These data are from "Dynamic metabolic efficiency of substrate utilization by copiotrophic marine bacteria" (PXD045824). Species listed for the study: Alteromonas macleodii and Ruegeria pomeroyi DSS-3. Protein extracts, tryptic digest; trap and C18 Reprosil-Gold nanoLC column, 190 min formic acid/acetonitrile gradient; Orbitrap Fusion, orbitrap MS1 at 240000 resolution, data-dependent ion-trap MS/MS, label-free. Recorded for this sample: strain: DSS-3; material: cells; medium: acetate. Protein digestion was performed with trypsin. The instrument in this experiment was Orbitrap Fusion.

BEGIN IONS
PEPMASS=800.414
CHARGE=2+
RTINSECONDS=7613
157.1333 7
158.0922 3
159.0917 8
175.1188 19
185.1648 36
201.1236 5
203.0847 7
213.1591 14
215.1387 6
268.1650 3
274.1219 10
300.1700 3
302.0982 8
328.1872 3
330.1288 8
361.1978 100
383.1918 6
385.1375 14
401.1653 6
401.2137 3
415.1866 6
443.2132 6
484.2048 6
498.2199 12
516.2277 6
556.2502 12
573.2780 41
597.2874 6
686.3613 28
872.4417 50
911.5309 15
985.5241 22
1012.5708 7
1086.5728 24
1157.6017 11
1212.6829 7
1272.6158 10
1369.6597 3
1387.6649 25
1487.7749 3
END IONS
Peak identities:
158.0922,y1-NH3
159.0917,imm. W
175.1188,y1
185.1648,a2
213.1591,b2
215.1387,TL internal
300.1700,LW internal
302.0982,DDA internal
328.1872,b3
330.1288,VDD internal
361.1978,y2
401.1653,VDDA internal
443.2132,b4
556.2502,y4-NH3
573.2780,y4
597.2874,b6-H2O
686.3613,y5
872.4417,y6
985.5241,y7
1086.5728,y8
1157.6017,y9
1369.6597,y11-H2O
1387.6649,y11
Rank 1: IVDDATLWLPDWR (high, 99%)
Mods: none | Theoretical neutral mass: 1598.8093 Da | Bond coverage: 10 of 12 | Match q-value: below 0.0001 | Protein match: Pyridoxamine 5'-phosphate oxidase family protein (SPO3596, Q5LMG7) | Taxon: Ruegeria pomeroyi | Neutral mass: 1598.813 Da | Order not shown by the fragments: I1-V2, P10-D11